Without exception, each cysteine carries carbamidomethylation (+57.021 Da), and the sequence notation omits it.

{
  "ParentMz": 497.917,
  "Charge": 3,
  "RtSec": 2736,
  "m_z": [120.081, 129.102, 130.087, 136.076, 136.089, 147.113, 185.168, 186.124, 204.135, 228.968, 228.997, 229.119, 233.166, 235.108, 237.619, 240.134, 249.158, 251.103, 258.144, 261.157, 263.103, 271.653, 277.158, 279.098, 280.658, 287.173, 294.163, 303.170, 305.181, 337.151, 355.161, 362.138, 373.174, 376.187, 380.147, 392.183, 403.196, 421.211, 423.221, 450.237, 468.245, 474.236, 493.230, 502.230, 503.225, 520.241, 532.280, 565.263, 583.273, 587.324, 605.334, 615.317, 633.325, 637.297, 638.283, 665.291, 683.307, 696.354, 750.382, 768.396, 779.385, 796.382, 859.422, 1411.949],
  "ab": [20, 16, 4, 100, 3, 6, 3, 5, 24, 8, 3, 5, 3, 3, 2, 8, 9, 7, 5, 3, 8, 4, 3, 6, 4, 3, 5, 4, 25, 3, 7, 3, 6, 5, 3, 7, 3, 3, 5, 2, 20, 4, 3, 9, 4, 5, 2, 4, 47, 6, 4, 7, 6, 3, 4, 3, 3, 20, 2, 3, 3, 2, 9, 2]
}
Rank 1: EKDFIYIDYTGK, probability 0.99
Mods: none
Molecular formula: C70H102N14O22
Calculated monoisotopic mass: 1490.7293 Da
Explained intensity: 82%
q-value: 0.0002
Measured neutral mass: 1490.729 Da
Fragment matches: immonium F (120.081), y1-H2O (129.102), y1-NH3 (130.087), immonium Y (136.076), y1 (147.113), y2-H2O (186.124), y2 (204.135), int. ID (229.119), int. DF-CO (235.108), b2-H2O (240.134), int. IY-CO (249.158), int. DY-CO (251.103), b2 (258.144), int. DF (263.103), int. IY (277.158), int. DY (279.098), y3-H2O (287.173), y3 (305.181), b3-H2O (355.161), b3 (373.174), int. DFI (376.187), int. DYT (380.147), int. YID (392.183), y7-H2O^2 (421.211), y4-H2O (450.237), y4 (468.245), int. IDYT (493.230), b4-H2O (502.230), b4 (520.241), y5-H2O (565.263), y5 (583.273), a5 (605.334), b5-H2O (615.317), b5 (633.325), y6 (696.354), a6 (768.396), b6 (796.382), y7 (859.422)

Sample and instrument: Sample conditions: organism: Metallosphaera javensis; material: whole cells; treatment: none (host monoculture). Digestion was done with trypsin. These are HCD spectra acquired on Orbitrap Exploris 480.